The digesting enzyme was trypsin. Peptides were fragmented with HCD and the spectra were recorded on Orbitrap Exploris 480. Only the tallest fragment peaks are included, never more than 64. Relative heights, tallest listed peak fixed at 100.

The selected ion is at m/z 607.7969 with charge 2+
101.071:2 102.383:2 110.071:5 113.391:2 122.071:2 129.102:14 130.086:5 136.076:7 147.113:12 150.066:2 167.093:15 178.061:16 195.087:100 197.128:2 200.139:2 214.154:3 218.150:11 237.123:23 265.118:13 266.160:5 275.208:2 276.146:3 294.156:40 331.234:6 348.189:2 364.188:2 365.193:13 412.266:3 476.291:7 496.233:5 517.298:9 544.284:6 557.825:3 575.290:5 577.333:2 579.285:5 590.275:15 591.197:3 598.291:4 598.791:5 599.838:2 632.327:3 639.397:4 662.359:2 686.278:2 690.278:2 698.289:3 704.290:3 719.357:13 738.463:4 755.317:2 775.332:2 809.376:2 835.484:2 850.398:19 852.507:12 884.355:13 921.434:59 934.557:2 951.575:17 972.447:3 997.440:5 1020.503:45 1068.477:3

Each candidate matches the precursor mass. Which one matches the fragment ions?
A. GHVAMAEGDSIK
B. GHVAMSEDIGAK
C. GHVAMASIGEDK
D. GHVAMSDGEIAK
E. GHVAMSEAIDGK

Option D: GHVAMSDGEIAK. Matched b and y fragment ions: 11 for A, 14 for B, 11 for C, 19 for D and 12 for E.

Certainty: firm
Identified fragments:
195.087 → b2
921.434 → y9
1020.503 → y10
294.156 → b3
850.398 → y8
167.093 → a2
129.102 → y1-H2O
365.193 → b4
884.355 → b9
719.357 → y7
147.113 → y1
218.150 → y2
517.298 → y5
331.234 → y3
598.791 → parent-H2O++
579.285 → y11++
110.071 → immonium H
130.086 → y1-NH3
997.440 → b10
266.160 → a3
496.233 → b5
632.327 → y6
276.146 → b3-H2O
1068.477 → b11
698.289 → b7
200.139 → y2-H2O
755.317 → b8
Likely co-fragmented peptide: TYVNVNIHKK [z=2] - b2 265.118, y2 275.208, b3 364.188, y3 412.266, y5 639.397, y6 738.463, y7 852.507, y8 951.575